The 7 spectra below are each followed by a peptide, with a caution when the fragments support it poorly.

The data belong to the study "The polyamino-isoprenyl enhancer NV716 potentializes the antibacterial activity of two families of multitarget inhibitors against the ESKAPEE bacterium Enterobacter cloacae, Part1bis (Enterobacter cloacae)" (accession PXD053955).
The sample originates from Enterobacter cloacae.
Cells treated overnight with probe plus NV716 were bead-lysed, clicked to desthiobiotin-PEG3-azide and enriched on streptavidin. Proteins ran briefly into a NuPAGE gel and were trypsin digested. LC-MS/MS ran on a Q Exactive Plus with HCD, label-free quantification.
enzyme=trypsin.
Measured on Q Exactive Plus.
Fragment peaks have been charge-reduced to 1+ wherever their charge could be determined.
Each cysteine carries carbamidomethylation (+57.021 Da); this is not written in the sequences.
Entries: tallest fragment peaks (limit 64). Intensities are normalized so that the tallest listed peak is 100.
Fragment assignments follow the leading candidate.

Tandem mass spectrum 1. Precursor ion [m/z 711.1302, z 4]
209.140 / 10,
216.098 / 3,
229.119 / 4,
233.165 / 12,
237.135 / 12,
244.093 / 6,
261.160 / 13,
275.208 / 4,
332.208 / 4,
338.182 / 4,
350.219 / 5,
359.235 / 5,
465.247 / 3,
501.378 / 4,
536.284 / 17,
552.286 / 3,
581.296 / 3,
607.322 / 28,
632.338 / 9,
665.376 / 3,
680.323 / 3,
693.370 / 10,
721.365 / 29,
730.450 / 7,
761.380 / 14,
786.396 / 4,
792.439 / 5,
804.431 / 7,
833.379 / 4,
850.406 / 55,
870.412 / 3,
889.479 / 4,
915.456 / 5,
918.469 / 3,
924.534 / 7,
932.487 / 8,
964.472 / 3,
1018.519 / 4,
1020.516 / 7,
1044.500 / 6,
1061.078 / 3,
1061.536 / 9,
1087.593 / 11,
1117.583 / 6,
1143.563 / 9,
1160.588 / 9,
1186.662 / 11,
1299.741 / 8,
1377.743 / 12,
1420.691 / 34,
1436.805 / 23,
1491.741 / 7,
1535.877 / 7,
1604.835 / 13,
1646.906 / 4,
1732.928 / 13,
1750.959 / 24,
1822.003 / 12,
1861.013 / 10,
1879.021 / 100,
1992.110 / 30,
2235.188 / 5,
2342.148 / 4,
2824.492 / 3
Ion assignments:
m/z 275.208: y2 +KK
m/z 501.378: y4 +LL
m/z 730.450: y7 +GGD
m/z 924.534: y9 +GH
m/z 1087.593: y10 +Y
m/z 1186.662: y11 +V
m/z 1299.741: y12 +L
m/z 1436.805: y13 +H
m/z 1535.877: y14 +V
m/z 1750.959: y16 +SQ
m/z 1822.003: y17 +A
m/z 1879.021: y18 +G
m/z 1992.110: y19 +L
m/z 1061.078: y20^2 +E
m/z 2235.188: y21 +N
m/z 237.135: b2 +HV
m/z 350.219: b3 +I
m/z 465.247: b4 +D
m/z 536.284: b5 +A
m/z 607.322: b6 +A
m/z 721.365: b7 +N
m/z 850.406: b8 +E
m/z 1020.516: b10 +LG
m/z 1646.906: y15-NH3
m/z 1861.013: y18-H2O
m/z 332.208: b3-H2O
m/z 833.379: b8-NH3
m/z 209.140: a2
m/z 693.370: a7
m/z 216.098: SQ internal
m/z 229.119: ID internal
m/z 244.093: NE internal
Plausible peptides:
* HVIDAANELGASQVHLVYGHGGDLLKK (prob. 99%)
Theoretical neutral mass: 2840.4933 Da
Precursor mass error: -0.6 ppm

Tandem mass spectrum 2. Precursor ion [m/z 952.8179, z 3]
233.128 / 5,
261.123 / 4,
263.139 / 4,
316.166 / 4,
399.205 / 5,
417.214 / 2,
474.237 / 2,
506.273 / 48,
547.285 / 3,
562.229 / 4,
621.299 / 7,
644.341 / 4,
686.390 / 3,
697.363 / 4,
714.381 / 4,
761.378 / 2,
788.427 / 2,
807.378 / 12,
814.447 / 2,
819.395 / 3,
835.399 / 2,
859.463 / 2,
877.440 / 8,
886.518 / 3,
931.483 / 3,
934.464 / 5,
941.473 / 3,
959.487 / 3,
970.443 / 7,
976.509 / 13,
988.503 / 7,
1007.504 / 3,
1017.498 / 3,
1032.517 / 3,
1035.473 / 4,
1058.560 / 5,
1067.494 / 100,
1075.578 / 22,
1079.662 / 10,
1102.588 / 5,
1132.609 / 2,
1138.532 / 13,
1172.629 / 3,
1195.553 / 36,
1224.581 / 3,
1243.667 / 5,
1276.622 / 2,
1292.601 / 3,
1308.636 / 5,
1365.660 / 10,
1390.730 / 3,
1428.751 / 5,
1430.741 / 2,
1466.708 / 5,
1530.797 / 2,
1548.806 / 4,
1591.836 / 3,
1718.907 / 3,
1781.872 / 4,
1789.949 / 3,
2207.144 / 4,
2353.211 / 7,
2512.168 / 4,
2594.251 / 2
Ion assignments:
m/z 506.273: y4
m/z 621.299: y5 +D
m/z 807.378: y6 +W
m/z 970.443: y7 +Y
m/z 1067.494: y8 +P
m/z 1138.532: y9 +A
m/z 1195.553: y10 +G
m/z 1308.636: y11 +L
m/z 1365.660: y12 +G
m/z 1466.708: y13 +T
m/z 1781.872: y16 +PAF
m/z 714.381: b7
m/z 877.440: b8 +Y
m/z 976.509: b9 +V
m/z 1075.578: b10 +V
m/z 1172.629: b11 +P
m/z 1243.667: b12 +A
m/z 1390.730: b13 +F
m/z 1548.806: b15 +TG
m/z 1718.907: b17 +LG
m/z 1789.949: b18 +A
m/z 959.487: b9-NH3
m/z 1058.560: b10-NH3
m/z 1530.797: b15-H2O
m/z 2594.251: b24-NH3
m/z 233.128: PY-CO internal
m/z 261.123: PY internal
m/z 263.139: VY internal
m/z 316.166: PAF internal
m/z 417.214: PAFT internal
m/z 474.237: PAFTG internal
m/z 562.229: PYWD internal
Plausible peptides:
* VKDTNGVYVVPAFTGLGAPYWDPYAR (prob. 99%)
Theoretical neutral mass: 2855.4283 Da
Precursor mass error: +1.3 ppm

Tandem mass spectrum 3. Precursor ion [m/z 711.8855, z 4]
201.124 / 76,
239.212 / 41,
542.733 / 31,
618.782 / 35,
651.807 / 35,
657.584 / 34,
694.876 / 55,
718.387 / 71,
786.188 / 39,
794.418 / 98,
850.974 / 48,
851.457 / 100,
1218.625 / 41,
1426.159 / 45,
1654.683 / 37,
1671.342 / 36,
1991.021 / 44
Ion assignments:
m/z 718.387: y7
m/z 1218.625: y11
m/z 694.876: y13^2 +VA
m/z 794.418: y15^2 +AQ
m/z 201.124: b2 +SI
Plausible peptides:
* SISTATAVTAQIIAQVASHIYGGTTINR (prob. 60%)

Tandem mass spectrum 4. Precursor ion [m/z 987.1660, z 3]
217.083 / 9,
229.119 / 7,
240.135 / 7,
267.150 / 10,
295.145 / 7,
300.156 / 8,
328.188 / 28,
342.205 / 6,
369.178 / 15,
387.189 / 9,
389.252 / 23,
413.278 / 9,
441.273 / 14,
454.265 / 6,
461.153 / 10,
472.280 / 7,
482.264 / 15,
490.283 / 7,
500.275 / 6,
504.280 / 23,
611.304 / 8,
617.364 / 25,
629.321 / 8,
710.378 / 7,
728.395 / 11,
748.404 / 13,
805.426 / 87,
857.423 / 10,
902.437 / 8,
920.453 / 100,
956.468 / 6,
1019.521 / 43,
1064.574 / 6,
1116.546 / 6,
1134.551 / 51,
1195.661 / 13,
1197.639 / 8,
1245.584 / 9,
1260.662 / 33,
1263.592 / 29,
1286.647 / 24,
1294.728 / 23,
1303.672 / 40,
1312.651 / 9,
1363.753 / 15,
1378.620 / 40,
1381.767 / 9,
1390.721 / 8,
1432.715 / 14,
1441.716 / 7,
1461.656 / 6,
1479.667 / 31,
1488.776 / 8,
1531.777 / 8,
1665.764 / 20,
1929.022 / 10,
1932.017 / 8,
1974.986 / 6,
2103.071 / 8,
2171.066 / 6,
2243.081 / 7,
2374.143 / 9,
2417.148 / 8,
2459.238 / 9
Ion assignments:
m/z 389.252: y3 +TLR
m/z 504.280: y4 +D
m/z 617.364: y5 +L
m/z 748.404: y6 +M
m/z 805.426: y7 +G
m/z 920.453: y8 +D
m/z 1019.521: y9 +V
m/z 1134.551: y10 +D
m/z 1263.592: y11 +E
m/z 1378.620: y12 +D
m/z 1479.667: y13 +T
m/z 1665.764: y15 +SV
m/z 1974.986: y18 +PIV
m/z 2103.071: y19 +K
m/z 300.156: b3 +GLE
m/z 387.189: b4 +S
m/z 500.275: b5 +I
m/z 629.321: b6 +E
m/z 857.423: b8 +VE
m/z 1195.661: b11 +KPI
m/z 1294.728: b12 +V
m/z 1381.767: b13 +S
m/z 902.437: y8-H2O
m/z 1245.584: y11-H2O
m/z 1461.656: y13-H2O
m/z 369.178: b4-H2O
m/z 482.264: b5-H2O
m/z 611.304: b6-H2O
m/z 710.378: b7-H2O
m/z 1064.574: b10-H2O
m/z 1363.753: b13-H2O
m/z 472.280: a5
m/z 217.083: ES internal
m/z 229.119: EV internal
m/z 342.205: IEV internal
m/z 454.265: VEKP internal
m/z 461.153: TDED internal
Plausible peptides:
* GLESIEVEKPIVSVTDEDVDGMLDTLR (prob. 99%)
Theoretical neutral mass: 2958.4743 Da
Precursor mass error: +0.6 ppm

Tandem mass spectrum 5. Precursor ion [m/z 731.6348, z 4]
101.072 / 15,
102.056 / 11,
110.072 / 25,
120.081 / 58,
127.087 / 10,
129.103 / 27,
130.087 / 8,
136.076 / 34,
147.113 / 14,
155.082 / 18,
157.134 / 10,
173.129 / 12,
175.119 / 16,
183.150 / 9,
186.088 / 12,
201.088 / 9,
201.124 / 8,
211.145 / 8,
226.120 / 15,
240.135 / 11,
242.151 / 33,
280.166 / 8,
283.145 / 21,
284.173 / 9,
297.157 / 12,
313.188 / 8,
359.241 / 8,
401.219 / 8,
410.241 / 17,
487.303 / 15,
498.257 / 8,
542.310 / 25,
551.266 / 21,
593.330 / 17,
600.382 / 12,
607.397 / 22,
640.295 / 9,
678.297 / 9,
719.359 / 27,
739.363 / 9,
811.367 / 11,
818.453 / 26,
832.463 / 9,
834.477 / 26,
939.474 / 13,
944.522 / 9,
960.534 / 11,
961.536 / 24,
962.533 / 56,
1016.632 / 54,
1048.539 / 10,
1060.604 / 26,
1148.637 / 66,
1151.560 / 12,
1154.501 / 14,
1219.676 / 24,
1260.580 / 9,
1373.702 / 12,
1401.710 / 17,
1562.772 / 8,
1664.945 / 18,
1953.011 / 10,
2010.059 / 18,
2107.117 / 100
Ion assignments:
m/z 147.113: y1 +K
m/z 593.330: y5
m/z 1664.945: y15
m/z 2010.059: y19
m/z 2107.117: y20 +P
m/z 129.103: y1-H2O
m/z 130.087: y1-NH3
m/z 242.151: AIG internal
m/z 313.188: AIGA internal
m/z 101.072: imm(Q)
m/z 102.056: imm(E)
m/z 110.072: imm(H)
m/z 120.081: imm(F)
Plausible peptides:
* FGQGQVSLPGGCAIGARPVDLHIFGLEK (prob. 60%)

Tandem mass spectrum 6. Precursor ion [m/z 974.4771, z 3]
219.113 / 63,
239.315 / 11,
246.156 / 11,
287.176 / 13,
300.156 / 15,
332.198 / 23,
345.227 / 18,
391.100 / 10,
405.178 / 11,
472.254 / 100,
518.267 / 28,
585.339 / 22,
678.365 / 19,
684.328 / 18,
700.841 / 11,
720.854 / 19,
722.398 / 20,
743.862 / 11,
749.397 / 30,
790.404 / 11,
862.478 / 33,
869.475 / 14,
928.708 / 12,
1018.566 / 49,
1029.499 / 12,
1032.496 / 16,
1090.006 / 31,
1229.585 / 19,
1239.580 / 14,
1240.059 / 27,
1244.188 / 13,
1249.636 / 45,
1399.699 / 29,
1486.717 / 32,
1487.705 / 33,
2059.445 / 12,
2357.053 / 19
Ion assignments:
m/z 246.156: y2 +AR
m/z 472.254: y4 +PE
m/z 585.339: y5 +L
m/z 722.398: y6 +H
m/z 869.475: y7 +F
m/z 1029.499: y8 +C
m/z 1229.585: y10 +AE
m/z 1399.699: y12 +GL
m/z 1486.717: y13 +S
m/z 743.862: y13^2
m/z 219.113: b2 +FA
m/z 332.198: b3 +I
m/z 300.156: IDA internal
Plausible peptides:
* FAIIDALNGDEYLSGLAECFHLPEAR (prob. 90%)
Theoretical neutral mass: 2920.4065 Da
Precursor mass error: +1.0 ppm

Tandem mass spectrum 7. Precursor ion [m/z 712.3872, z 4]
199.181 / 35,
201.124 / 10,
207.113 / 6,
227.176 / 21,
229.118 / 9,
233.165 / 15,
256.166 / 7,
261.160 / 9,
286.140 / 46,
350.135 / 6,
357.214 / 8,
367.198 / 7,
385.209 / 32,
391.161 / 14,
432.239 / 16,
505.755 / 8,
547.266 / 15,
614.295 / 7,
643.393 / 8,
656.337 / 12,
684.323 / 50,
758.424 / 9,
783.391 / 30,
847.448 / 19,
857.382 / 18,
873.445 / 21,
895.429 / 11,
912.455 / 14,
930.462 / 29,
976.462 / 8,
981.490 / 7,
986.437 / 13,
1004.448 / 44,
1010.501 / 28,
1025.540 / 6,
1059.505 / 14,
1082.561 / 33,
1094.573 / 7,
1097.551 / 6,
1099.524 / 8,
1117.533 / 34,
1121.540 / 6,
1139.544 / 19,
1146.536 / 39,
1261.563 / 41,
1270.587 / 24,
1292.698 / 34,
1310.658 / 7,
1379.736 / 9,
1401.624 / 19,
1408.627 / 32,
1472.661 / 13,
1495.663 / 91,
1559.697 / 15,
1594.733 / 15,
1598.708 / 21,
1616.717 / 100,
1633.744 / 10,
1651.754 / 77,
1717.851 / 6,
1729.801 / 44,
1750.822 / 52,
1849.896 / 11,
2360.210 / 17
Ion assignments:
m/z 656.337: y6
m/z 912.455: y8 +QQ
m/z 1025.540: y9 +I
m/z 1082.561: y10 +G
m/z 1292.698: y12 +PL
m/z 1379.736: y13 +S
m/z 2360.210: y22
m/z 227.176: b2 +IL
m/z 895.429: y8-NH3
m/z 199.181: a2
Plausible peptides:
* ILFLNNAINHGIFSPLGIQQSHDLGK (prob. 90%)
Theoretical neutral mass: 2845.5239 Da
Precursor mass error: -1.5 ppm